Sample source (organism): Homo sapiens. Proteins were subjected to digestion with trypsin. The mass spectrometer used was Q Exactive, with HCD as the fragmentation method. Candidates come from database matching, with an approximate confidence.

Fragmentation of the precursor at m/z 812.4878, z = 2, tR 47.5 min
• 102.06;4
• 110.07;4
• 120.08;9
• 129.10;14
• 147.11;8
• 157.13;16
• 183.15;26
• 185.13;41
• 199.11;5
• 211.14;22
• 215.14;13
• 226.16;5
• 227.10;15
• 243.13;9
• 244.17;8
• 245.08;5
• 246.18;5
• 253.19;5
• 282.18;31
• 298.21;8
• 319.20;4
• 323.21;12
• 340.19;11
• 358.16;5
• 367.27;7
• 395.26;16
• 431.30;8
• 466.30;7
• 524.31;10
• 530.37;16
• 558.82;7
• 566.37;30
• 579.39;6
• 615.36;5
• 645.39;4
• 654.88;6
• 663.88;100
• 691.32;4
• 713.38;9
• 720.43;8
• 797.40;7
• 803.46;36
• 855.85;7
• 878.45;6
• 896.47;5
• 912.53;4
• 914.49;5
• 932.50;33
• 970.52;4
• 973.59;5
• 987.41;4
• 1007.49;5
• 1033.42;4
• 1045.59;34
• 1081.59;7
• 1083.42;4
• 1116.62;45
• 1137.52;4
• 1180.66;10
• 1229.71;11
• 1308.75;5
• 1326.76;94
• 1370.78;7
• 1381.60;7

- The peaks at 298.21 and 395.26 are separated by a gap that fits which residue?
  The interval measures 97.05 and matches proline (P), residue mass 97.05.

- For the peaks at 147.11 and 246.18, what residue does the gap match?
  The difference is 99.07, which corresponds to valine (V), residue mass 99.07.

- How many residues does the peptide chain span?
  Length: 16 residues.

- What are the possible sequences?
  ALIPLALEGTDVGKVK, 99%

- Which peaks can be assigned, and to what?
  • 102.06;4 Imm-E
• 110.07;4 unassigned
• 120.08;9 unassigned
• 129.10;14 y1-H2O+
• 147.11;8 y1+
• 157.13;16 a2+
• 183.15;26 int. IP-CO
• 185.13;41 b2+
• 199.11;5 unassigned
• 211.14;22 int. IP
• 215.14;13 int. LE-CO
• 226.16;5 unassigned
• 227.10;15 unassigned
• 243.13;9 int. LE
• 244.17;8 unassigned
• 245.08;5 unassigned
• 246.18;5 y2+
• 253.19;5 unassigned
• 282.18;31 int. PLA
• 298.21;8 b3+
• 319.20;4 unassigned
• 323.21;12 unassigned
• 340.19;11 unassigned
• 358.16;5 unassigned
• 367.27;7 a4+
• 395.26;16 b4+
• 431.30;8 y4+
• 466.30;7 unassigned
• 524.31;10 int. PLALE
• 530.37;16 y5+
• 558.82;7 y11++
• 566.37;30 unassigned
• 579.39;6 b6+
• 615.36;5 y12++
• 645.39;4 y6+
• 654.88;6 y13-H2O++
• 663.88;100 y13++
• 691.32;4 unassigned
• 713.38;9 unassigned
• 720.43;8 y14++
• 797.40;7 unassigned
• 803.46;36 y8+
• 855.85;7 unassigned
• 878.45;6 unassigned
• 896.47;5 unassigned
• 912.53;4 unassigned
• 914.49;5 y9-H2O+
• 932.50;33 y9+
• 970.52;4 unassigned
• 973.59;5 unassigned
• 987.41;4 unassigned
• 1007.49;5 unassigned
• 1033.42;4 unassigned
• 1045.59;34 y10+
• 1081.59;7 unassigned
• 1083.42;4 unassigned
• 1116.62;45 y11+
• 1137.52;4 unassigned
• 1180.66;10 unassigned
• 1229.71;11 y12+
• 1308.75;5 y13-H2O+
• 1326.76;94 y13+
• 1370.78;7 unassigned
• 1381.60;7 unassigned

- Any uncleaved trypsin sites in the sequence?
  Missed cleavage count: 1; located after K14.